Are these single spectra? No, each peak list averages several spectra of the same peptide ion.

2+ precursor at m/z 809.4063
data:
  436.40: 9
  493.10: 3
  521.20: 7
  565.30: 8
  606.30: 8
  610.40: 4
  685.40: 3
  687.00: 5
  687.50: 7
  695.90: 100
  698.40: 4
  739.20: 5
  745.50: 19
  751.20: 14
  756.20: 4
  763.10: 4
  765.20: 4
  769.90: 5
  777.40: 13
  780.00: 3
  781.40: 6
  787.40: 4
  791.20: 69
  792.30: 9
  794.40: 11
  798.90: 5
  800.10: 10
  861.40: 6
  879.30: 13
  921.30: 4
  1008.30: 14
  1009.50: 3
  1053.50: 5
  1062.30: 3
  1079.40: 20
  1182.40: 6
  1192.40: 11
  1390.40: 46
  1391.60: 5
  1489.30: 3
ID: KVPTLAEQWEC(cam)TR
Match probability: 99%
Modified residues: carbamidomethylation on C11
Molecular formula: C70H112N20O22S
Calculated mass: 1616.7981 Da
Matched intensity: 61%
Protein match: C-4 methylsterol oxidase erg25 (erg25, Q9UUH4)
Species: Schizosaccharomyces pombe
Residues whose order the peaks leave open: P3-T4, C11-R13
Assignments: 521.20: b(5)-H2O, 565.30: y(4), 610.40: b(6), 695.90: y(11)++, 739.20: b(7), 745.50: y(12)++, 751.20: y(5), 800.10: parent-H2O++, 861.40: y(6)-H2O, 879.30: y(6), 1008.30: y(7), 1053.50: b(9), 1062.30: y(8)-NH3, 1079.40: y(8), 1182.40: b(10), 1192.40: y(9), 1390.40: y(11), 1391.60: y(11) isotope

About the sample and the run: Sample: Schizosaccharomyces pombe. Fragmentation was carried out by CID. Fragments were measured at unit resolution, so match them within 0.5 m/z.